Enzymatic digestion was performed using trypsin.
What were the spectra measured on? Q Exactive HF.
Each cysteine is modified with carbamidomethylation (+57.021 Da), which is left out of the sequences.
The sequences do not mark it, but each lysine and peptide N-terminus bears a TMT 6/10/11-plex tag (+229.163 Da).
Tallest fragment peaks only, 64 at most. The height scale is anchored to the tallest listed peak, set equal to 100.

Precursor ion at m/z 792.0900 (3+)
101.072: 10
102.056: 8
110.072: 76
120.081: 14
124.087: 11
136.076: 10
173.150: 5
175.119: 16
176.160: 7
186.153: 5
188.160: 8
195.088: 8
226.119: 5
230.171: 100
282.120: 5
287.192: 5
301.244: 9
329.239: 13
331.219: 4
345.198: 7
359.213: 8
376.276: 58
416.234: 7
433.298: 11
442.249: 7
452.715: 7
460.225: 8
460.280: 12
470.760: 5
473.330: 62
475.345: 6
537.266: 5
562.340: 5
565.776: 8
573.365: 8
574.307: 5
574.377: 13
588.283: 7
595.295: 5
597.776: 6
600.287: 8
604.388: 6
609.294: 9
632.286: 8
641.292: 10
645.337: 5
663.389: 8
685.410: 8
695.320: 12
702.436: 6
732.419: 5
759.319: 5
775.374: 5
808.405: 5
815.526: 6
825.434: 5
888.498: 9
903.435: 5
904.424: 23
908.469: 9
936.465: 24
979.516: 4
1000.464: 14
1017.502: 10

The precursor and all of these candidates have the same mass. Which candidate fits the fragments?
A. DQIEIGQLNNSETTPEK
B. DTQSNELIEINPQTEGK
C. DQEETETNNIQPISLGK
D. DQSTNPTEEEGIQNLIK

DTQSNELIEINPQTEGK, listed as B.

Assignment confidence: very strong, 99%
Peaks accounted for: [(230.17, "cleaved tag"), (376.28, "y1+"), (904.42, "b6+"), (433.30, "y2+"), (1017.50, "b7+"), (101.07, "Imm-Q"), (888.50, "y6+"), (102.06, "Imm-E"), (663.39, "y4+"), (345.20, "b1+"), (574.31, "b3+"), (775.37, "b5+"), (562.34, "y3+")]